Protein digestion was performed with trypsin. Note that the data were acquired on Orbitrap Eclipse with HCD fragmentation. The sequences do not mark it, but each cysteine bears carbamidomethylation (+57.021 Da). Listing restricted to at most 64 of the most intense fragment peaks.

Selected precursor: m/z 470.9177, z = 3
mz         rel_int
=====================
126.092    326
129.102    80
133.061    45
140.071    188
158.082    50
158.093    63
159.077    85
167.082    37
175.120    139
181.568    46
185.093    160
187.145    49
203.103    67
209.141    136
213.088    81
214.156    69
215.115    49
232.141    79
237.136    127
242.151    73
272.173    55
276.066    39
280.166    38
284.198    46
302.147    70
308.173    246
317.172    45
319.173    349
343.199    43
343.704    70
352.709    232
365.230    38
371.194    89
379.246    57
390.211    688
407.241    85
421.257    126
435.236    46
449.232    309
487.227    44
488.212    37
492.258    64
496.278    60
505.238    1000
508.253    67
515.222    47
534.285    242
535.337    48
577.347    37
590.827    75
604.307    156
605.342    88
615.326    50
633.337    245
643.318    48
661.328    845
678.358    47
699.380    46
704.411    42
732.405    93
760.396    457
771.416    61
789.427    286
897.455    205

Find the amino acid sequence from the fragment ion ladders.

The uncharged mass of the precursor at m/z 470.9177 (3+) is 1409.731 Da.

y series, C-terminal end first, starting from the mass of water plus a proton (19.018):
y1 175.120: +156.102 = R
y2 232.141: +57.021 = G
y3 319.173: +87.032 = S
y4 390.211: +71.038 = A
y5 505.238: +115.027 = D
y6 604.307: +99.069 = V
y7 661.328: +57.021 = G
y8 760.396: +99.068 = V
y9 897.455: +137.059 = H
From: last y ion; to: whole peptide (MH+); difference: 513.28 = an unassigned stretch

Partial sequence: [gap 513.28]HVGVDASGR.

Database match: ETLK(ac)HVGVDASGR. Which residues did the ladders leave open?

The gap of 513.28 is ETLK(ac), calculated 513.280.
Total: 1409.726 Da calculated, 1409.731 Da from the precursor.

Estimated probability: 0.99
Fragment ions: 126.092 immonium K(ac)-17, 158.093 y1-17, 159.077 AS internal, 175.120 y1, 203.103 a2, 209.141 HV-28 internal, 213.088 b2-18, 215.115 y2-17, 232.141 y2, 237.136 HV internal, 284.198 LK(ac) internal, 302.147 y3-17, 308.173 K(ac)H internal, 317.172 b5-18^2, 319.173 y3, 371.194 VGVD internal, 390.211 y4, 407.241 K(ac)HV internal, 421.257 LK(ac)H internal, 449.232 y9^2, 487.227 y5-18, 488.212 y5-17, 496.278 b4-18, 505.238 y5, 534.285 y10^2, 590.827 y11^2, 604.307 y6, 633.337 b5-18, 643.318 y7-18, 661.328 y7, 732.405 b6-18, 760.396 y8, 789.427 b7-18, 897.455 y9